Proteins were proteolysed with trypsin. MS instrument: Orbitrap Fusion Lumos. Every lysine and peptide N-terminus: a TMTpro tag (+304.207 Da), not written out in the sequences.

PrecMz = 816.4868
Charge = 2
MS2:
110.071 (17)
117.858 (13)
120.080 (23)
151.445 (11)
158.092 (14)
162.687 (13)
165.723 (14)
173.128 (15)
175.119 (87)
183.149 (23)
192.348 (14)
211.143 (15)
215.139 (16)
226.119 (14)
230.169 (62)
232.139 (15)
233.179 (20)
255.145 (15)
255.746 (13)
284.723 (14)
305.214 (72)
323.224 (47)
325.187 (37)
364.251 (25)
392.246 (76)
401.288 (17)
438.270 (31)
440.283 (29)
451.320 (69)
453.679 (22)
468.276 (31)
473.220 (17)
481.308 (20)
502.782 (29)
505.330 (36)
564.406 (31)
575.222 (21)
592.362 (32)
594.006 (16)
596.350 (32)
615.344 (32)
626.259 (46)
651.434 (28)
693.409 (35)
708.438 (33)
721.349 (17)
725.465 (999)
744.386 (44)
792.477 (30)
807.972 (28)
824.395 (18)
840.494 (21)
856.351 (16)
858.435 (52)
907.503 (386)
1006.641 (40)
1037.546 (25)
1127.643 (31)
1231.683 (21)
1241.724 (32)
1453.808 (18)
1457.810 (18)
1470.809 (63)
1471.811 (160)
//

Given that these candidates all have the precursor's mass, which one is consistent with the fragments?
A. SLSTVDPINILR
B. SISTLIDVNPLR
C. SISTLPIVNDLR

Pick A, SLSTVDPINILR.

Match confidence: very strong, 99%
Identified fragments: 175.119 (y1), 401.288 (y3), 725.465 (y6), 840.494 (y7), 1127.643 (y10), 392.246 (b1), 505.330 (b2), 592.362 (b3), 693.409 (b4), 792.477 (b5), 907.503 (b6), 1231.683 (b9), 158.092 (y1-NH3), 708.438 (y6-NH3), 364.251 (a1), 807.972 (prec-NH3 2+), 183.149 (int. PI-CO), 211.143 (int. PI), 325.187 (int. PIN), 438.270 (int. PINI), 305.214 (tag ion)